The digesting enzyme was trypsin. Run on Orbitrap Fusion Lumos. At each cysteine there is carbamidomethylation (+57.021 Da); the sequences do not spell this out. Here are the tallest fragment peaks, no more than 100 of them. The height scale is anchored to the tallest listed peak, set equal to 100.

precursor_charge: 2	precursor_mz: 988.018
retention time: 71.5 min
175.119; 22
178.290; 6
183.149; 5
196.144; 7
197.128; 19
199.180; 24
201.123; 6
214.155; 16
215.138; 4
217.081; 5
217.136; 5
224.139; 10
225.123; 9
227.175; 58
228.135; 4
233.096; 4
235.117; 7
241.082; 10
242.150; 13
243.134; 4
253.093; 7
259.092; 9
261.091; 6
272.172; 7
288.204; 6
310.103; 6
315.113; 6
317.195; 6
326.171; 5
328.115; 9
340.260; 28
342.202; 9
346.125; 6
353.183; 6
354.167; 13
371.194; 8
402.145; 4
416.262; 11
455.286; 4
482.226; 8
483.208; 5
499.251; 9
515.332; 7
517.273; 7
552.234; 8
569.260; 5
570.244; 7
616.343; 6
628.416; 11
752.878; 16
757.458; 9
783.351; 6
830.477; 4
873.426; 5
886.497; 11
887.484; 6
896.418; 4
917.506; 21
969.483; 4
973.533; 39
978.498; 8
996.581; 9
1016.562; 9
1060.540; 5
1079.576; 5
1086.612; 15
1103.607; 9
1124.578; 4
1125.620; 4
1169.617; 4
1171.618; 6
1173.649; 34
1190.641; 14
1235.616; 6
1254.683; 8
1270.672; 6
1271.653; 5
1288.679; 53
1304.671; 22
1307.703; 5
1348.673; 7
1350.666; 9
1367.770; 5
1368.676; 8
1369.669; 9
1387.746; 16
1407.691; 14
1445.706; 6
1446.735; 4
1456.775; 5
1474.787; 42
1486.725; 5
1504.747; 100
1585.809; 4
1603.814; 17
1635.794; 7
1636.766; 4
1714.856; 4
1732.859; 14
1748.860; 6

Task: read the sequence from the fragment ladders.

Converting the precursor at m/z 988.018 (2+) to neutral mass gives 1974.021 Da.

y ions, from the C-terminus, starting at water plus a proton (19.018):
y1 175.119: +156.101 = R
y3 317.195: +142.076 = tentatively A + A
y5 517.273: +200.078 = a gap that could be A + E
y6 616.343: +99.070 = V
y8 830.477: +214.134 = a gap that could be L/I + T
y9 917.506: +87.029 = S
y10 1016.562: +99.056 = V
y11 1103.607: +87.045 = S
y12 1190.641: +87.034 = S
y13 1350.666: +160.025 = C(+57.02)
y14 1407.691: +57.025 = G
y15 1504.747: +97.056 = P
y16 1635.794: +131.047 = M
y17 1748.860: +113.066 = L/I
Spacing between the final y ion and MH+: 226.17 = tentatively L/I + L/I

The b ladder begins at 1.007 (a proton) and is read from the N-terminus:
b2 227.175: +226.168 = tentatively L/I + L/I
b3 340.260: +113.085 = L/I

Reading, N- to C-terminus: <gap 226.168>LMPGCSSVS<gap 214.134>V<gap 200.078><gap 142.076>R (unresolved stretches are given as masses). Any L could be I.

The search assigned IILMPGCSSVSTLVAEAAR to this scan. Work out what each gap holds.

The gap of 226.168 is II, calculated 226.168.
The gap of 214.134 is TL, calculated 214.132.
The gap of 200.078 is AE, calculated 200.080.
The gap of 142.076 is AA, calculated 142.074.
The peptide's calculated mass is 1974.028 Da.

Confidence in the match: 0.90
Peak labels:
175.12 y1
199.18 a2
227.18 b2
315.11 internal PGC
317.20 y3
340.26 b3
402.15 internal PGCS
517.27 y5
616.34 y6
752.88 y15^2
830.48 y8
917.51 y9
1016.56 y10
1103.61 y11
1190.64 y12
1350.67 y13
1407.69 y14
1486.73 y15-H2O
1504.75 y15
1635.79 y16
1748.86 y17
Further peaks fit a co-eluting peptide: QLEESVDSLSEELVQLR [z=2] - b2 242.15, y2 288.20, b3 371.19, y3 416.26, y4 515.33, y5 628.42, y6 757.46, y7 886.50, y8 973.53, y9 1086.61, y10 1173.65, y11 1288.68, y12 1387.75, y14 1603.81, y15 1732.86